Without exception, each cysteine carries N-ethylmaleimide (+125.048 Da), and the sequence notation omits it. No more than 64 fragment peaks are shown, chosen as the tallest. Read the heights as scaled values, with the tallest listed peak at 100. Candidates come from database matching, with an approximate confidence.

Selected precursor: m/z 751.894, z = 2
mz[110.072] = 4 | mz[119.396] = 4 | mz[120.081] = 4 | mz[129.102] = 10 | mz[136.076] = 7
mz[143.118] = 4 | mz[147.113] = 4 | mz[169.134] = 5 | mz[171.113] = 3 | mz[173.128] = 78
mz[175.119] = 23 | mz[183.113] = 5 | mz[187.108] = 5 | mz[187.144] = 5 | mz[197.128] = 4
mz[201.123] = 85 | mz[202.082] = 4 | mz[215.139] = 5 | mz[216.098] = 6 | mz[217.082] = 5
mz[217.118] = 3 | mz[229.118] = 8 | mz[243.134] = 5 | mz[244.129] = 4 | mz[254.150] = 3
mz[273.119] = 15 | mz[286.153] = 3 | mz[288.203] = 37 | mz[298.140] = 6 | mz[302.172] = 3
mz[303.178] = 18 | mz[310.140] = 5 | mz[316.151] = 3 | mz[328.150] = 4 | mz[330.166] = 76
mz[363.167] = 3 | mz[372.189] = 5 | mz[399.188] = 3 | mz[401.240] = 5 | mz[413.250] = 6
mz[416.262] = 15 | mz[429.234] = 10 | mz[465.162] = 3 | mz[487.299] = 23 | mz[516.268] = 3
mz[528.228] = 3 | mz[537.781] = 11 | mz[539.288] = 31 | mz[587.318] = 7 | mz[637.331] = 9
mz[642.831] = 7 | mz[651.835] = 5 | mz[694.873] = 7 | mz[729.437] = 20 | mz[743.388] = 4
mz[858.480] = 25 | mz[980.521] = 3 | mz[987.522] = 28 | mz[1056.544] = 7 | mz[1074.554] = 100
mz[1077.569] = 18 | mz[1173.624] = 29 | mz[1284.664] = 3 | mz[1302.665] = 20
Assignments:
a(2) 173.128
y(1) 175.119
b(2)-H2O 183.113
internal VS 187.108
b(2) 201.123
internal LE-CO 215.139
internal SE 217.082
internal EV 229.118
internal LE 243.134
y(2)-NH3 286.153
internal EVS-H2O 298.140
a(3) 302.172
y(2) 303.178
internal EVS 316.151
b(3) 330.166
internal EK(+114.04) 372.189
a(4) 401.240
y(3) 416.262
b(4) 429.234
y(4) 487.299
b(5) 516.268
y(8) 2+ 537.781
y(9) 2+ 587.318
y(10)-H2O 2+ 642.831
y(10) 2+ 651.835
y(5) 729.437
parent-NH3 2+ 743.388
y(6) 858.480
y(7) 987.522
y(8)-H2O 1056.544
y(8) 1074.554
y(9) 1173.624
y(10)-H2O 1284.664
y(10) 1302.665
ID: SLEVSEEK(+114.04)ALQR
Reliability: confident, 99%
Theoretical neutral mass: 1501.7736 Da | Matched intensity: 75% | Bonds covered: 10 of 11 | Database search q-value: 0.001 | From protein: Tropomyosin isoforms c/e (lev-11, Q27249) | Order not fixed by the main ion series: S1-L2

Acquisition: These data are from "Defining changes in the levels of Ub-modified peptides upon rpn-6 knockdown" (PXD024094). Origin (species): Caenorhabditis elegans. Conditions of this sample: material: whole worms; genotype: wild type; time: day 5 of adulthood; extract: diGly (K-ε-GG) peptide enrichment; treatment: vector RNAi (control). The peptides come from proteins digested with trypsin. Spectra were recorded on Q Exactive HF using HCD fragmentation.